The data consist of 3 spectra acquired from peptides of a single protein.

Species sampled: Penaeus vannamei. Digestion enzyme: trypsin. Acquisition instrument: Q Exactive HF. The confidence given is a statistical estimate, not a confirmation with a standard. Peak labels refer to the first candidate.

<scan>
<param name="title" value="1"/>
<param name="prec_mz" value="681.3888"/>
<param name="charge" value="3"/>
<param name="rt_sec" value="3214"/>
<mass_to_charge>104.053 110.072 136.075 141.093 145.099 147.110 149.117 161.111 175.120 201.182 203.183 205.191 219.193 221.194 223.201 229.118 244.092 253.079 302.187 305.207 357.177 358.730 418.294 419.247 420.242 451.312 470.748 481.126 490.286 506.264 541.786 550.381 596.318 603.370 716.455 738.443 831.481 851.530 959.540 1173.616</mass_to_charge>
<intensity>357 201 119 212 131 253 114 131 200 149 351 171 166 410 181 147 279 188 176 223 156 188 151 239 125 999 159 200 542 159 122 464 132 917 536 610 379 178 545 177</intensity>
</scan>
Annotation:
  104.053 immonium M
  229.118 internal ID
  244.092 internal DQ
  419.247 b1
  451.312 y1
  490.286 b2
  550.381 y2
  603.370 b3
  716.455 b4
  738.443 y4
  831.481 b5
  851.530 y5
  959.540 b6
  1173.616 b8-H2O
Putative peptide: [iTRAQ8plex]-NAIIDQMTLGMVK[iTRAQ8plex]
Assignment confidence: 0.99

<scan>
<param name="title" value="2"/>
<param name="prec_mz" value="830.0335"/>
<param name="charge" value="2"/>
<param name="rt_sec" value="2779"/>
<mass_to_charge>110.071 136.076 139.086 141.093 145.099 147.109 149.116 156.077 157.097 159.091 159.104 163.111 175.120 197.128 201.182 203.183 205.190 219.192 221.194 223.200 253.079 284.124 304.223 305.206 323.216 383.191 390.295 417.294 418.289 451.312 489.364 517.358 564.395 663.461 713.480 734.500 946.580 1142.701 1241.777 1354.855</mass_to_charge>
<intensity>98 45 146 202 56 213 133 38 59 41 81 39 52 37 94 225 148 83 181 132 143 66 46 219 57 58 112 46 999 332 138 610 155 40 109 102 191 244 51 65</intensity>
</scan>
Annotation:
  197.128 internal VP
  383.191 internal VPDA
  390.295 a1
  418.289 b1
  451.312 y1
  489.364 a2
  517.358 b2
  564.395 y2
  663.461 y3
  713.480 b4
  734.500 y4
  946.580 y6
  1142.701 y8
  1241.777 y9
Putative peptide: [iTRAQ8plex]-LVPVPDAVLK[iTRAQ8plex]
Assignment confidence: 0.99

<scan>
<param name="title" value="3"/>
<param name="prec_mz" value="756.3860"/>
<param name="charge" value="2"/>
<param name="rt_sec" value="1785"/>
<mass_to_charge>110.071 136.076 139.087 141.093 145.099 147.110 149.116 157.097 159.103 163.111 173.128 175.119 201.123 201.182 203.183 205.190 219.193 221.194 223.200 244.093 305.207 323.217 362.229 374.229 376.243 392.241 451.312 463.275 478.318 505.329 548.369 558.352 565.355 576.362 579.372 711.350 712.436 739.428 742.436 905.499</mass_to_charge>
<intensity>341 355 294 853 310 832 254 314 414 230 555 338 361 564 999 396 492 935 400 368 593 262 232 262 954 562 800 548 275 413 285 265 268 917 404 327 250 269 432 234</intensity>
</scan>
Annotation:
  136.076 immonium Y
  173.128 a2
  201.123 b2
  451.312 y1
  505.329 y2-NH3
  579.372 y3
  742.436 y4
  905.499 y5
Putative peptide: TVDQYYYGAK[iTRAQ8plex]
Assignment confidence: 0.99

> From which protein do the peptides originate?
Alpha-mannosidase (C7M84_021358, A0A3R7QZR3).

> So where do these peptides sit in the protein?
TVDQYYYGAK (84-93), NAIIDQMTLGMVK (170-182), LVPVPDAVLK (557-566).

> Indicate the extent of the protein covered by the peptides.
Sequence coverage is 3% (33 of 1045 residues).